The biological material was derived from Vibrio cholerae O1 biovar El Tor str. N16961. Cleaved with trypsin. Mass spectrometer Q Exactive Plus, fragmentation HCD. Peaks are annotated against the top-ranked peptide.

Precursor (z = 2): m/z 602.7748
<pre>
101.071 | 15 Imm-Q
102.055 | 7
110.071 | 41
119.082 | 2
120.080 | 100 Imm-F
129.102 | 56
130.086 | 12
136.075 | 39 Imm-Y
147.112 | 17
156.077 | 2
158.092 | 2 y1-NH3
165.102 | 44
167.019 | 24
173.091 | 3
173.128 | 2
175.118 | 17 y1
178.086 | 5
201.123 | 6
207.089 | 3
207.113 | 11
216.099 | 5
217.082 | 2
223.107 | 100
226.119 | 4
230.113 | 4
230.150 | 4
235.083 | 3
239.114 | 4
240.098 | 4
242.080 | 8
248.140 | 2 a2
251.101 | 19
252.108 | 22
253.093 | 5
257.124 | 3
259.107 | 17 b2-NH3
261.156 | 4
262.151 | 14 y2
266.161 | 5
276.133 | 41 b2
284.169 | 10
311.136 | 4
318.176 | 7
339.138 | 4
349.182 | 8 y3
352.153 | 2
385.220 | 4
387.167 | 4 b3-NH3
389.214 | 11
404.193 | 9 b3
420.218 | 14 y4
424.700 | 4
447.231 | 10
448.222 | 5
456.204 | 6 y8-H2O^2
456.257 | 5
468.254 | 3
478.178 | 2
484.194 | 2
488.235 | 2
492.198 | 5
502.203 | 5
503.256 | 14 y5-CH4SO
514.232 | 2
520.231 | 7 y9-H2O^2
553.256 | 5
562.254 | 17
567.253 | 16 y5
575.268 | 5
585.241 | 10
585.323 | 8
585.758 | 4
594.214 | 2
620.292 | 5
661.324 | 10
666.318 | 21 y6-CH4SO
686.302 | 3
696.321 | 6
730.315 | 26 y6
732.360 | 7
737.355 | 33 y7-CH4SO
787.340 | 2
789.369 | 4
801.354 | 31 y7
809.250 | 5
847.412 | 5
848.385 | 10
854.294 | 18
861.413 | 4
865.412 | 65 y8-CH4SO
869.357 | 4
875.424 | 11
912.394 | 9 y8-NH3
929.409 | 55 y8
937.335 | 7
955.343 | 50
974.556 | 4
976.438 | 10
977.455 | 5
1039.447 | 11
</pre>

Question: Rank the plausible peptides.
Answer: FQQAYM(ox)ASSR [99%]

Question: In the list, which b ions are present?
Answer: b2 and b3.

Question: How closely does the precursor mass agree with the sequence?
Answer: Calculated m/z: 602.7744; error: +0.7 ppm.

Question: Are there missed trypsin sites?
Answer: The peptide contains none.

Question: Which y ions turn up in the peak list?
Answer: y1, y2, y3, y4, y5, y6, y7 and y8.